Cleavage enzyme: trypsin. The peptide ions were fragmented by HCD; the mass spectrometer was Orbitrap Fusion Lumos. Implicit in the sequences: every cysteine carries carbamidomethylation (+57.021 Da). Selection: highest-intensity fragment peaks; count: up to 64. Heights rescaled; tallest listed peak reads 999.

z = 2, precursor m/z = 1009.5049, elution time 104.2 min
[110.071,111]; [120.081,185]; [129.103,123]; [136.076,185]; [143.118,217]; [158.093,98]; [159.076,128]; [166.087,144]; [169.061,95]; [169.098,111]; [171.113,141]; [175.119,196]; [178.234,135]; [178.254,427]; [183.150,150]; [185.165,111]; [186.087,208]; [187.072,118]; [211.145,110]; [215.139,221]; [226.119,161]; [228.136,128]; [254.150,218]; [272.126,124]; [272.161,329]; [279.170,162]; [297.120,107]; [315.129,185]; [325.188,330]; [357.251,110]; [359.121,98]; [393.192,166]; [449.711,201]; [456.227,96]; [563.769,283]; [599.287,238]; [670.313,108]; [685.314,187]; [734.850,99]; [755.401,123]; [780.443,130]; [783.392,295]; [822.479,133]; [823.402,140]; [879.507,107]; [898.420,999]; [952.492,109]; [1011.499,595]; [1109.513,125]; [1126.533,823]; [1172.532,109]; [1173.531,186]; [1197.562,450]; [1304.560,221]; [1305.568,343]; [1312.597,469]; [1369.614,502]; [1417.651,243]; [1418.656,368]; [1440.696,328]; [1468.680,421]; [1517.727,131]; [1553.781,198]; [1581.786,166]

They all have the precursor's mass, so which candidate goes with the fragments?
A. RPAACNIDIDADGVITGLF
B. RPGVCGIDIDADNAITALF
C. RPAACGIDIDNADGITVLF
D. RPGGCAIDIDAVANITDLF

Answer: A (RPAACNIDIDADGVITGLF).

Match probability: 99%
Peak assignments:
898.420 b8
1126.533 b10
1011.499 b9
1369.614 b13
1312.597 b12
1197.562 b11
1468.680 b14
272.161 int. ITG
1440.696 a14
783.392 b7
563.769 b10²⁺
599.287 b11²⁺
215.139 int. IT
254.150 int. ITG-H2O
143.118 int. GL-CO
1553.781 a15
685.314 b13²⁺
120.081 imm(F)
1581.786 b15
279.170 y2
166.087 y1
171.113 int. GL
228.136 int. NI
159.076 int. TG
1109.513 b10-NH3
272.126 int. DGV
755.401 a7
187.072 int. DA
169.098 int. PA
670.313 b6
734.850 b14²⁺
359.121 int. DADG
Looks chimeric with: NAEGQVIMYADTITDSMR (2+), giving y1 175.119, b2 186.087, b3 315.129, y3 393.192, y7 823.402, y10 1172.532